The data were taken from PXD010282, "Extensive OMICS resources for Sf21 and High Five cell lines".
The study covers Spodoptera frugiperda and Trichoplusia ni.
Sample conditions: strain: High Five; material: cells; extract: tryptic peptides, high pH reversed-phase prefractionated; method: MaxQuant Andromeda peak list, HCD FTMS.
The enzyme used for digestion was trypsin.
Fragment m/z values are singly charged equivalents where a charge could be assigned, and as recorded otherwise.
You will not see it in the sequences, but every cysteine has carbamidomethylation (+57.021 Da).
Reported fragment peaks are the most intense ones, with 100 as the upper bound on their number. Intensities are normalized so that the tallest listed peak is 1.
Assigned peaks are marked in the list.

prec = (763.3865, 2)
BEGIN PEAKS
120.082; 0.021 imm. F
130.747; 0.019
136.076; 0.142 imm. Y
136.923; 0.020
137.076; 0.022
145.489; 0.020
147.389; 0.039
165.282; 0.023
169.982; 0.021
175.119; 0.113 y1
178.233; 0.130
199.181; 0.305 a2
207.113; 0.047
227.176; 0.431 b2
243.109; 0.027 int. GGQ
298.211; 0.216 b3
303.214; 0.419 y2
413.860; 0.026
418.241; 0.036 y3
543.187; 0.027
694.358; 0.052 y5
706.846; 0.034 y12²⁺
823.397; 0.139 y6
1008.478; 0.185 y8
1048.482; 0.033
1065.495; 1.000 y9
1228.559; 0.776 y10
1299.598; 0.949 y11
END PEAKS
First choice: LLAYGGQEFEDKR - 0.99
Elemental formula: C68H104N18O22
Intensity explained: 92%
Bonds covered: 10 of 12
Protein: glutathione transferase (LOC113497263, A0A7E5VWQ0)
Specificity: one end was not made by the enzyme
Residues whose order the peaks leave open: G6-Q7, F9-E10